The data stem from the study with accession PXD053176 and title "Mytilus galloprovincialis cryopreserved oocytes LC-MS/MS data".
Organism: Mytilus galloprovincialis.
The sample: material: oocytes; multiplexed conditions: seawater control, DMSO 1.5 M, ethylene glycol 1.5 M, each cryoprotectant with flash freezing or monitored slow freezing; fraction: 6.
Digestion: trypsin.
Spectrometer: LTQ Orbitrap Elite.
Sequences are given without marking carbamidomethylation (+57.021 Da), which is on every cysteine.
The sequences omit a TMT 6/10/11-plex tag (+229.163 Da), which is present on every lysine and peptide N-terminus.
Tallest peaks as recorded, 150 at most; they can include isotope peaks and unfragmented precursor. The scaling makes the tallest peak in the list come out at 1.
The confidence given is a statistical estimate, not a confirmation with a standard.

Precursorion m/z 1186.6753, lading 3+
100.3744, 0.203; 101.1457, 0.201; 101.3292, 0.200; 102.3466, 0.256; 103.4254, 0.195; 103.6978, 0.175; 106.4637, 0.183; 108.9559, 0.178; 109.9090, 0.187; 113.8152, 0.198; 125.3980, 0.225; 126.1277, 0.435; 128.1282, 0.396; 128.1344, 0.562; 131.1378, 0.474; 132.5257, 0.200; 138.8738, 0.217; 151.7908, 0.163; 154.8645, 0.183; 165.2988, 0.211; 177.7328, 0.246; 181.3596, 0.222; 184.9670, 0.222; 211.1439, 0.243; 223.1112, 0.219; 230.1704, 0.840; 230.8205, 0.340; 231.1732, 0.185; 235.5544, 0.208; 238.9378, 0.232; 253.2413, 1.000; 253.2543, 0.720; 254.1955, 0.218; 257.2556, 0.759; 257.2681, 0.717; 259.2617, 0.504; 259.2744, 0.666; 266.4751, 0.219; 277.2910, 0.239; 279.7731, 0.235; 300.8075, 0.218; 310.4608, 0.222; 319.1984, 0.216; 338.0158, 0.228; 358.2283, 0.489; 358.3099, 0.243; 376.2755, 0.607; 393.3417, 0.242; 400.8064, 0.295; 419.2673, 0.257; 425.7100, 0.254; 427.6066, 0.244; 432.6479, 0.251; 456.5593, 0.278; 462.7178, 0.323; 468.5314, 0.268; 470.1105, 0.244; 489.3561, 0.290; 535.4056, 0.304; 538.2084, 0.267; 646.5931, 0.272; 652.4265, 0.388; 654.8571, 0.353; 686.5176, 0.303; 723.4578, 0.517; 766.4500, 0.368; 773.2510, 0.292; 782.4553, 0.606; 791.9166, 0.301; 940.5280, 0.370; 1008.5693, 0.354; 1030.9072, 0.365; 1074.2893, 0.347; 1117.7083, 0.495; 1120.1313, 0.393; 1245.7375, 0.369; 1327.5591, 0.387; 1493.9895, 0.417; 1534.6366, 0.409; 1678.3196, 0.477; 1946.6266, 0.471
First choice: GAPLVDPGGKEIEDEFSQLPLAIAYLK
Estimated confidence: probable, 90%
Other contenders: -
Molecular formula: C156[13C]12H268N33[15N]3O47; Calculated monoisotopic mass: 3557.0001 Da; Matched intensity: 23%; Bonds covered: 7 of 26; Species: Mytilus galloprovincialis; Neutral mass: 3557.004 Da; Order taken from the database: G1-A2, P3-D6, P7-L19, P20-I23
Fragment assignments: whole tag 230.1704 | y1+ 376.2755 | b6+ 782.4553 | tag reporter 128.1344 | y4+ 723.4578 | y8+ 1117.7083 | b2+ 358.2283 | tag reporter 131.1378 | tag reporter 126.1277 | tag reporter 128.1282 | y3+ 652.4265 | y2+ 489.3561 | whole tag iso1 231.1732